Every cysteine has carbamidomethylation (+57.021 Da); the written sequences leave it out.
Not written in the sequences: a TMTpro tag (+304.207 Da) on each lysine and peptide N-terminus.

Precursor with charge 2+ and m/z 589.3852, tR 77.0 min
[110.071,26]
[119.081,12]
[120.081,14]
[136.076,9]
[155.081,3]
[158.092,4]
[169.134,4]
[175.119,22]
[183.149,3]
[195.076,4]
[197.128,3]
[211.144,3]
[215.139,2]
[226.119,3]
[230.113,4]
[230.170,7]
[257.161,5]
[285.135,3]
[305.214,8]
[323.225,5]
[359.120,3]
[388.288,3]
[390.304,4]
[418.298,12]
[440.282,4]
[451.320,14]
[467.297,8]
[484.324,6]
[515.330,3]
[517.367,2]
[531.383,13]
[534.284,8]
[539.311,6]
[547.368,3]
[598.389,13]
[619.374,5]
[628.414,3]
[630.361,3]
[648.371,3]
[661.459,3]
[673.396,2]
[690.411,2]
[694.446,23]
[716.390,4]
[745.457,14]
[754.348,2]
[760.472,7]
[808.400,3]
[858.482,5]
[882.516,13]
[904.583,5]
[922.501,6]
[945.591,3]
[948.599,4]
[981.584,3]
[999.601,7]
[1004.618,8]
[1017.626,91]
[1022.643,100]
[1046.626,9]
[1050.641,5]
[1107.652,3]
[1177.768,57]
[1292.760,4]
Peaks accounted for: y1+ = 175.12, y4+ = 484.32, y6+ = 760.47, b1+ = 418.30, b2+ = 531.38, b3+ = 694.45, b5+ = 904.58, y1-NH3+ = 158.09, y2-NH3+ = 257.16, y4-NH3+ = 467.30, y5-NH3+ = 630.36, a1+ = 390.30, precursor+ = 1177.77, imm Y = 136.08, tag ion = 305.21
Leading candidate: LLYPIVR
Conf.: good, 95%
Could also be: -
Modifications: only the fixed ones; Elemental formula: C51[13C]7H97N11[15N]2O12; Share of listed intensity explained: 29%; Cleavages seen: 5 of 6; Order not shown by the fragments: P4-I5

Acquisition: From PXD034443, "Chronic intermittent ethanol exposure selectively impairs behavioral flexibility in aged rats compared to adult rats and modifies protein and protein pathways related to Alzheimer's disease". In terms of species, the sample is from Rattus norvegicus. Digested with trypsin. Source instrument: Q Exactive HF.